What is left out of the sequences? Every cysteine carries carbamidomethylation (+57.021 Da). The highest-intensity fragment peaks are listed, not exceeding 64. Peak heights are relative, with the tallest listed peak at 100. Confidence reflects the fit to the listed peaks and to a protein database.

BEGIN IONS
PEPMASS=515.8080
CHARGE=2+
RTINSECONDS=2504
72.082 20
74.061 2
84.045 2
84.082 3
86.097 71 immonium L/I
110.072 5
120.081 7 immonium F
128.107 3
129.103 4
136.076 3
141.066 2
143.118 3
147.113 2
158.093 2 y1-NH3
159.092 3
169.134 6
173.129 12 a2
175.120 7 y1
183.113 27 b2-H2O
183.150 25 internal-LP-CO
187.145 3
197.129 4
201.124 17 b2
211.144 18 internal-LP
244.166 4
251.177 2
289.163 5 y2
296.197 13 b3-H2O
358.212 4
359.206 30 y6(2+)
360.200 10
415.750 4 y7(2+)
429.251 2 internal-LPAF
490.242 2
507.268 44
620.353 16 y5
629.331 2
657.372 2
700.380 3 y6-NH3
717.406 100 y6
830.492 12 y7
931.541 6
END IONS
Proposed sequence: SILPAFLNR - high, 99%
Monoisotopic mass: 1029.5971 Da; Mass error: +4.2 ppm; Share of listed intensity explained: 73%; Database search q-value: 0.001; From protein: P-type DNA transfer ATPase VirB11 (E3D37_42460, A0AAX2RB72); Measured neutral mass: 1029.601 Da; Order not shown by the fragments: S1-I2, A5-L7

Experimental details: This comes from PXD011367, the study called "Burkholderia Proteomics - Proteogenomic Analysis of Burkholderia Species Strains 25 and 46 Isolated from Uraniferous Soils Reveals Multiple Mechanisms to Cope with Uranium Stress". Sampled organism(s): Burkholderia sp. H5.7(2011). Recorded for this sample: strain: SRS-46; genome: SAMN08567954; material: cells; treatment: untreated (no uranium); dose: 0 µM uranium; time: 1 day; medium: 4 M medium with 0.04% yeast extract. Peptides were produced with trypsin as the protease. Data were collected on Q Exactive.